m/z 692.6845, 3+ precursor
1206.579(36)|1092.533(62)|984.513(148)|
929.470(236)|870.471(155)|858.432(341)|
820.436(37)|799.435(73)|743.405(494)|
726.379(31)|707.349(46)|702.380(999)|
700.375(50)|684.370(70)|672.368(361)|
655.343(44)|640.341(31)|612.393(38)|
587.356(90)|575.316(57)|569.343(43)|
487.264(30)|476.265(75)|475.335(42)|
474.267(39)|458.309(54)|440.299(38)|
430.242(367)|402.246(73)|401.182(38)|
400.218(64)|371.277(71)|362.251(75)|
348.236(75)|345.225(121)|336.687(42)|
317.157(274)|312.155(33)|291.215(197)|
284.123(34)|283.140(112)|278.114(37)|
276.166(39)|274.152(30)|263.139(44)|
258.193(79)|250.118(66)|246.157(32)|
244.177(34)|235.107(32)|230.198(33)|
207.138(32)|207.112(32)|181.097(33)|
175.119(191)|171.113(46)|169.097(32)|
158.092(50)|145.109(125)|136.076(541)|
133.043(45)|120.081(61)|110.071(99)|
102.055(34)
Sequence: [+144.1021]-LLSEDPANYADAPTEGIR [firm, 99%]
Modified residues: an iTRAQ 4-plex tag on the N-terminus
Elemental formula: C87[13C]3H142N23[15N]O32
Monoisotopic mass: 2075.0293 Da
Precursor error: +1.1 ppm
Protein match: 5-oxoprolinase (Oplah, Q8K010)
Protein positions: 35-52
Species: Mus musculus
What each peak is: 102.06: immonium E, 136.08: immonium Y, 145.11: cleaved tag, 158.09: y1-17, 169.10: int(PA), 171.11: int(GI), 175.12: y1, 207.11: int(YA-28), 230.20: a1, 235.11: int(YA), 250.12: int(NY-28), 258.19: b1, 278.11: int(NY), 283.14: int(PAN), 284.12: int(DPA), 336.69: y6(2+), 345.23: y3, 371.28: b2, 440.30: b3-18, 458.31: b3, 474.27: y4, 569.34: b4-18, 575.32: y5, 587.36: b4, 655.34: y6-17, 672.37: y6, 684.37: b5-18, 702.38: b5, 726.38: y7-17, 743.41: y7, 799.44: b6, 858.43: y8, 870.47: b7, 929.47: y9, 984.51: b8, 1092.53: y10, 1206.58: y11

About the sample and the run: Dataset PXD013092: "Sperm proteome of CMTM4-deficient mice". Taxon: Mus musculus. Experimental condition: material: sperm; itraq mix: Cmtm4 knockout and wild type. Proteolytic enzyme: trypsin. Source instrument: Q Exactive.